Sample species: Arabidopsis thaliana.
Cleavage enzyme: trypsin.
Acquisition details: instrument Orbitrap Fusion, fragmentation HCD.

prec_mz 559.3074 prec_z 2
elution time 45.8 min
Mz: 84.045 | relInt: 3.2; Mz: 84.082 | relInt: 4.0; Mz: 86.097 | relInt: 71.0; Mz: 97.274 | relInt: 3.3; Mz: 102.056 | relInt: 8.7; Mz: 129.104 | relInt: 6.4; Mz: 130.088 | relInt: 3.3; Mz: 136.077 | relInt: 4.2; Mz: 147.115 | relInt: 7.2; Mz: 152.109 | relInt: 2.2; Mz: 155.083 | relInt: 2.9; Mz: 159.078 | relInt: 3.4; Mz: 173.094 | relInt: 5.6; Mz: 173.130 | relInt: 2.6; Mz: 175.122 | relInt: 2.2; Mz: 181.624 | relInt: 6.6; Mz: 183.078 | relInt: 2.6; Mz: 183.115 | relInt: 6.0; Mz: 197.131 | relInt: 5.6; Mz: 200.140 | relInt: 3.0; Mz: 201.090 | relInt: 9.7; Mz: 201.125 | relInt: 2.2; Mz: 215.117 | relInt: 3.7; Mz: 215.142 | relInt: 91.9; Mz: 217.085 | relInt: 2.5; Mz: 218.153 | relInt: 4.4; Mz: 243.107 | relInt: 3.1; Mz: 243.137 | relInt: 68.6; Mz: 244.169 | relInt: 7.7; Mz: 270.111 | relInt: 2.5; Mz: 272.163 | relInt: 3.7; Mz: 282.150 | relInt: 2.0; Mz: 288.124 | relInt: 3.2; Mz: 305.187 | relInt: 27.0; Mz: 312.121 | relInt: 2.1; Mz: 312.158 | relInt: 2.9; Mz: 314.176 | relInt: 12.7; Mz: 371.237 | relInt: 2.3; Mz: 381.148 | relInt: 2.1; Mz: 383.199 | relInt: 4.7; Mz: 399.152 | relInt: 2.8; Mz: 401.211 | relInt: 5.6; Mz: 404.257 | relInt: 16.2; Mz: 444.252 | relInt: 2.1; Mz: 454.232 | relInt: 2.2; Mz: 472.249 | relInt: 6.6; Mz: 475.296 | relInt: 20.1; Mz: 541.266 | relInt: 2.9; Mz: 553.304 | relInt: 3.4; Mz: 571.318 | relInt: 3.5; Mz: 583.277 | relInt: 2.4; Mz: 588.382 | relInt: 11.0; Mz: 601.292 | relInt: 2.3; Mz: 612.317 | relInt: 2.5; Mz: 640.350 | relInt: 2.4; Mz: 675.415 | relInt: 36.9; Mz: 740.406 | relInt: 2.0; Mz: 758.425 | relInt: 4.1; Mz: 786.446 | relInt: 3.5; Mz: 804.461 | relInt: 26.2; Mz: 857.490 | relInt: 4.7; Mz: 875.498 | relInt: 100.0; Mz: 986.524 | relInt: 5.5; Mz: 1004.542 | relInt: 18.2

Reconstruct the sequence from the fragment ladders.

Precursor (2+) at m/z 559.3074: neutral mass 1116.600 Da.

y fragments, read from the C-terminus, starting with one water and one proton (19.018):
y1 147.115: +128.097 = K
y2 218.153: +71.038 = A
y3 305.187: +87.034 = S
y4 404.257: +99.070 = V
y5 475.296: +71.039 = A
y6 588.382: +113.086 = L/I
y7 675.415: +87.033 = S
y8 804.461: +129.046 = E
y9 875.498: +71.037 = A
y10 1004.542: +129.044 = E
From the final y ion to the whole peptide (MH+): 113.07 = L/I

b-ion series, N-terminus onward, starting at 1.007 (a proton):
b2 243.137: +242.130 = a gap that may be E + L/I, or K + N (this step gives no order)
b3 314.176: +71.039 = A

The peptide assignment is LEAESLAVSAK, for which the calculated mass is 1116.603 Da. The masses do not tell L from I, so that choice is not read from the ladders.

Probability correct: 99%
Peak assignments: 875.498 is y9; 215.142 is a2; 86.097 is imm. L/I; 243.137 is b2; 675.415 is y7; 305.187 is y3; 804.461 is y8; 475.296 is y5; 1004.542 is y10; 404.257 is y4; 314.176 is b3; 588.382 is y6; 201.090 is EA internal; 102.056 is imm. E; 147.115 is y1; 129.104 is y1-H2O; 173.094 is EA-CO internal; 401.211 is AESL internal; 986.524 is y10-H2O; 857.490 is y9-H2O; 218.153 is y2; 84.082 is imm. K-NH3; 272.163 is SLA internal; 786.446 is y8-H2O; 159.078 is SA internal; 130.088 is y1-NH3; 288.124 is AES internal; 84.045 is imm. E-H2O; 183.078 is EA-H2O internal; 217.085 is ES internal; 270.111 is AES-H2O internal; 371.237 is SLAV internal; 201.125 is y2-NH3